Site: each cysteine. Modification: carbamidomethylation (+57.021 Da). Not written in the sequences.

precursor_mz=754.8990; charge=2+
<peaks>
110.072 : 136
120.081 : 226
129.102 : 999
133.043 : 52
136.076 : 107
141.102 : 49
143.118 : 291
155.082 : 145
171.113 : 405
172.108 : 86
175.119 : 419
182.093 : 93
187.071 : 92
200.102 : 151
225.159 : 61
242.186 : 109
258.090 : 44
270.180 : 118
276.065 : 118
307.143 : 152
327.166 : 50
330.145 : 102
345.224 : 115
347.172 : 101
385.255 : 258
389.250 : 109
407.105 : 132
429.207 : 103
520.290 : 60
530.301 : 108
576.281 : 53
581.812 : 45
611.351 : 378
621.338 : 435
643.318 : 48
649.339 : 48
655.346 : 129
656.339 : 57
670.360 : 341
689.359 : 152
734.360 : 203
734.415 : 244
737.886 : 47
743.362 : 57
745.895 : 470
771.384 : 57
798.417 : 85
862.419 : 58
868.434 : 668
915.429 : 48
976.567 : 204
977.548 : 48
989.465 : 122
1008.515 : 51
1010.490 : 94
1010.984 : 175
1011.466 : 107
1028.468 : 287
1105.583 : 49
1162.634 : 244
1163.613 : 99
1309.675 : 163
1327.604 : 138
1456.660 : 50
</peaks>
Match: QAFGEK(gg)ITMTIR (confident, 99%)
PTMs: a diglycine remnant of ubiquitin on K6; Formula: C65H109N19O20S; Precursor error: +1.2 ppm; Share of listed intensity explained: 33%; Bonds covered: 9 of 11; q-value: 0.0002; Protein match: Syntenin-1 (Sdcbp, O08992); Residues: 181-192; Organism: Mus musculus; Precursor neutral mass: 1507.783 Da
Ion assignments:
y1 175.119
y3 389.250
y4 520.290
y5 621.338
y6 734.415
y7 976.567
y8 1105.583
y9 1162.634
y9++ 581.812
y10 1309.675
y10++ 655.346
b2 200.102
b3 347.172
b2-H2O 182.093
b3-NH3 330.145
a2 172.108
prec-H2O++ 745.895
int GEK(gg) 429.207
int FGEK(gg) 576.281
immonium F 120.081

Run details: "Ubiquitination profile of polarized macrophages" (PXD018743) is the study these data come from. The sample analysed here came from Mus musculus. Experimental condition: material: macrophages; treatment: interleukin-4; extract: K-ε-GG ubiquitin remnant peptide enrichment. The enzyme used for digestion was trypsin. Mass spectrometer: Q Exactive. Fragmentation method: HCD.